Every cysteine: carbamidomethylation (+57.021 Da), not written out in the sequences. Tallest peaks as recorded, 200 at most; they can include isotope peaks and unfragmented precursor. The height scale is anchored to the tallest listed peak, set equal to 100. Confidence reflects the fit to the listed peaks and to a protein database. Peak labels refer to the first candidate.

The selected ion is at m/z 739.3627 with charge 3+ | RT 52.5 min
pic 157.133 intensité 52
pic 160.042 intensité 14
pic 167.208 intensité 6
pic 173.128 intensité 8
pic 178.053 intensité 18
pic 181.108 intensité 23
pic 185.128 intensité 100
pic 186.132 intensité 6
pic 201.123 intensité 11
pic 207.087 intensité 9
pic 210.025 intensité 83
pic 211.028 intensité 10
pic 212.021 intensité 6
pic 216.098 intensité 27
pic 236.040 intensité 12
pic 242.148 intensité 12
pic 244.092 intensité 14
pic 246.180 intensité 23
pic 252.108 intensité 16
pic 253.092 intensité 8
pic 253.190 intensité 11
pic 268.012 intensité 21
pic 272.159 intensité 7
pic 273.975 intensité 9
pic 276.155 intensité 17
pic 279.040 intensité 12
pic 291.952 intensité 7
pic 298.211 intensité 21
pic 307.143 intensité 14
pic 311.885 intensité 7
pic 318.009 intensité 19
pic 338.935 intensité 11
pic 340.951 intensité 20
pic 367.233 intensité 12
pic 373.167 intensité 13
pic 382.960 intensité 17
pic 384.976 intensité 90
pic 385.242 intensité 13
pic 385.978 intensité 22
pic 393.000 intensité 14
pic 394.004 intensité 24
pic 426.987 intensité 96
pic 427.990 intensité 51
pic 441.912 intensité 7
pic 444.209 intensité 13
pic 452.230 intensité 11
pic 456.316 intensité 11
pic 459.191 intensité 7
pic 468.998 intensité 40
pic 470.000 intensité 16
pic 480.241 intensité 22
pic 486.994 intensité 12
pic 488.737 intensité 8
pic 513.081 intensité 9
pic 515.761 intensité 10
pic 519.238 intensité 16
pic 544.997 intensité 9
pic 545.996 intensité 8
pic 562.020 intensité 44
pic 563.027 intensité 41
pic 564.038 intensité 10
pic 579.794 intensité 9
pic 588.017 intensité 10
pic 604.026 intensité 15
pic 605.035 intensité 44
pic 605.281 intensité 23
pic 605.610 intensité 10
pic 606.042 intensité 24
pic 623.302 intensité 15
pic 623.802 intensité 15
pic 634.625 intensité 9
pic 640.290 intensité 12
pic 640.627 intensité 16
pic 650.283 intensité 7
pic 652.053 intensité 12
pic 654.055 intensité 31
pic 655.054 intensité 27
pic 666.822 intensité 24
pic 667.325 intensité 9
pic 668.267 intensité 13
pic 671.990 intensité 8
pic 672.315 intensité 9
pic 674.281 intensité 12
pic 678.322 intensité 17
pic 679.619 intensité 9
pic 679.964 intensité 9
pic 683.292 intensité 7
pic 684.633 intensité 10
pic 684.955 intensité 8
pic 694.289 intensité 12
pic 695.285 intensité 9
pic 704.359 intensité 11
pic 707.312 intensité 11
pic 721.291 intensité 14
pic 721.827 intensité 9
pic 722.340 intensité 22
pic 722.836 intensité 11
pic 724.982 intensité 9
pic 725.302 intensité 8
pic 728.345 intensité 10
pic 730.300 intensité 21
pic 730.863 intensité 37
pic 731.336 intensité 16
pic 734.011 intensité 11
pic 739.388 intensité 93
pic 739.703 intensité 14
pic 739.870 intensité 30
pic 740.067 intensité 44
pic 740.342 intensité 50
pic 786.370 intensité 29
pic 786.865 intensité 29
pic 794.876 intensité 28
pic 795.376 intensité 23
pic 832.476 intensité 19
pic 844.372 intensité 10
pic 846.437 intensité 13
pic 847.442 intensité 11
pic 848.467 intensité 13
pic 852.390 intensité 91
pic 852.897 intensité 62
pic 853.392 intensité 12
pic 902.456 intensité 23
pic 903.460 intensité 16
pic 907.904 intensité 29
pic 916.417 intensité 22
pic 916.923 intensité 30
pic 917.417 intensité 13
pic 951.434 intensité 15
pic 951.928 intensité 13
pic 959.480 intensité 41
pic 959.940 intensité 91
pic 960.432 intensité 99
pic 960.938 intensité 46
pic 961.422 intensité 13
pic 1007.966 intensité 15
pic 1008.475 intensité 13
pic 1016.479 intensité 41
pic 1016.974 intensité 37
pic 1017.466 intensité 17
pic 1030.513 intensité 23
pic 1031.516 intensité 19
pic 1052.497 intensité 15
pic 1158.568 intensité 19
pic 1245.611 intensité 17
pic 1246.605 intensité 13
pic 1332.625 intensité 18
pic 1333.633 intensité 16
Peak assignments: y2 +EK at 276.155, y4 +NE at 519.238, y6 +GK at 704.359, y8 +PT at 902.456, y9 +G at 959.480, y9²⁺ at 480.241, y10 +A at 1030.513, y10²⁺ at 515.761, y12 +GA at 1158.568, y12²⁺ at 579.794, y13 +S at 1245.611, y13²⁺ at 623.302, y14 +S at 1332.625, y14²⁺ at 666.822, y15²⁺ +Q at 730.863, y16²⁺ +Q at 794.876, y17²⁺ +N[Deamidated] at 852.390, y18²⁺ +Q at 916.417, y19²⁺ +S at 959.940, y19³⁺ at 640.290, y20²⁺ +L at 1016.479, b2 +LA at 185.128, b3 +L at 298.211, b4 +S at 385.242, y15-NH3²⁺ at 722.340, y16-NH3²⁺ at 786.370, y18-NH3²⁺ at 907.904, y19-NH3²⁺ at 951.434, y20-NH3²⁺ at 1007.966, b4-H2O at 367.233, a2 at 157.133, int(LS-CO) at 173.128, int(LS) at 201.123, int(SQ) at 216.098, int(QN[Deamidated]) at 244.092, int(ALS) at 272.159, int(LSQN[Deamidated]) at 444.209, b2 M+1 at 186.132, y13²⁺ M+1 at 623.802, y19³⁺ M+1 at 640.627, y14²⁺ M+1 at 667.325, y15-NH3²⁺ M+1 at 722.836, y16-NH3²⁺ M+1 at 786.865, y16²⁺ M+1 at 795.376, y17²⁺ M+1 at 852.897, y17²⁺ M+2 at 853.392, y8 M+1 at 903.460, y18²⁺ M+1 at 916.923, y18²⁺ M+2 at 917.417, y19-NH3²⁺ M+1 at 951.928, y20-NH3²⁺ M+1 at 1008.475, y20²⁺ M+1 at 1016.974, y10 M+1 at 1031.516, y13 M+1 at 1246.605, y14 M+1 at 1333.633
ID: LALSQN[Deamidated]QQSSGAAGPTGKNEEK
ID confidence: fairly confident, 90%
Could also be: LALSQNQQ[Deamidated]SSGAAGPTGKNEEK (doubtful, 5%)
The peaks do not settle the modification site.
Modified residues: deamidation on N6
Chemical formula: C90H150N28O37
Precursor error: -2.4 ppm
Intensity explained: 42%
Backbone bonds with an ion: 15 of 21
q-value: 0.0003

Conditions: The study covers Homo sapiens and Mus musculus. The proteins underwent trypsin digestion. Acquired on Q Exactive.